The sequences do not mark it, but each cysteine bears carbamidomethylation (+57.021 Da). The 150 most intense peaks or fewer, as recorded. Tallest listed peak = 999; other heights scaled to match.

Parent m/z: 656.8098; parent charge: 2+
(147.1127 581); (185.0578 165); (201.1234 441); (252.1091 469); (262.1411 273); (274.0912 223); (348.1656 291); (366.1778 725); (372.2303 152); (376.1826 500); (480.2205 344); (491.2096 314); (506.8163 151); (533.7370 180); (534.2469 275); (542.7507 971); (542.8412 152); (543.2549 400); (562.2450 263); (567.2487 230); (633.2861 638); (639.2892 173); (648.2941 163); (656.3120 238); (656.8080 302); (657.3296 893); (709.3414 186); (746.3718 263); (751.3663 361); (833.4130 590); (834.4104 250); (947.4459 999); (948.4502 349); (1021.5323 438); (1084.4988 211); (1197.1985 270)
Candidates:
1. DIHNSLAADNDK	secure
Mods: none; Precursor mass error: -0.4 ppm; Matched intensity: 76%; Neutral mass: 1311.605 Da; Termini: one end was not made by the enzyme; Order taken from the database: D1-I2
Ions assigned: 147.1127 is y_1, 201.1234 is a_2, 252.1091 is internal HN, 262.1411 is y_2, 348.1656 is b_3-H2O, 366.1778 is b_3, 376.1826 is y_3, 480.2205 is b_4, 491.2096 is y_4, 534.2469 is y_10-NH3++, 542.7507 is y_10++, 543.2549 is y_10++ iso1, 562.2450 is y_5, 567.2487 is b_5, 633.2861 is y_6, 648.2941 is precursor-NH3++, 656.8080 is precursor++, 746.3718 is y_7, 751.3663 is b_7, 833.4130 is y_8, 834.4104 is y_8 iso1, 947.4459 is y_9, 948.4502 is y_9 iso1, 1084.4988 is y_10

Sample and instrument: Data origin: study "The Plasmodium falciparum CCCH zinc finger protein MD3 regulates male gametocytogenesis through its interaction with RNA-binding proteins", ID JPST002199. The sample: organism: Plasmodium falciparum. Cleaved with trypsin. Fragmentation: HCD.